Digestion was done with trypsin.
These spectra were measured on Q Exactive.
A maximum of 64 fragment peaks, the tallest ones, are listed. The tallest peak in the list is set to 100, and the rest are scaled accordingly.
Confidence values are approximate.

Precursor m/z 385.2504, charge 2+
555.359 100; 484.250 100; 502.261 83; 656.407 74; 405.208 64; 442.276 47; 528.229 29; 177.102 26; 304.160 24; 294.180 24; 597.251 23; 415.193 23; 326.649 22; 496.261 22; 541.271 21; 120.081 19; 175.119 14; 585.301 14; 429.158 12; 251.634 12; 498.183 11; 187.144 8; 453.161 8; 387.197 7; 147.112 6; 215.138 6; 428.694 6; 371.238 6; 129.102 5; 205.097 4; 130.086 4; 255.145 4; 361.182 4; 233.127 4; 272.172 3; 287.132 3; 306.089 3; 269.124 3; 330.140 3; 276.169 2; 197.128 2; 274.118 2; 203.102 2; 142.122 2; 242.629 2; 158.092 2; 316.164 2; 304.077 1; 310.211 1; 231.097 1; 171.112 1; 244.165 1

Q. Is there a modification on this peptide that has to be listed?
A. No modifications to list.

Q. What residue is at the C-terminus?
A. R (arginine).

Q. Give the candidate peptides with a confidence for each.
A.
#1 ITIAVPR [0.99]

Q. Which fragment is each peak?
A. y1 at 175.119; y2 at 272.172; y3 at 371.238; y4 at 442.276; y5 at 555.359; y6 at 656.407; b2 at 215.138; y1-NH3 at 158.092; y2-NH3 at 255.145; b2-H2O at 197.128; b3-H2O at 310.211; a2 at 187.144

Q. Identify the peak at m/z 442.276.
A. The signal at m/z 442.276 is annotated y4: the last 4 residues (AVPR), charge 1+.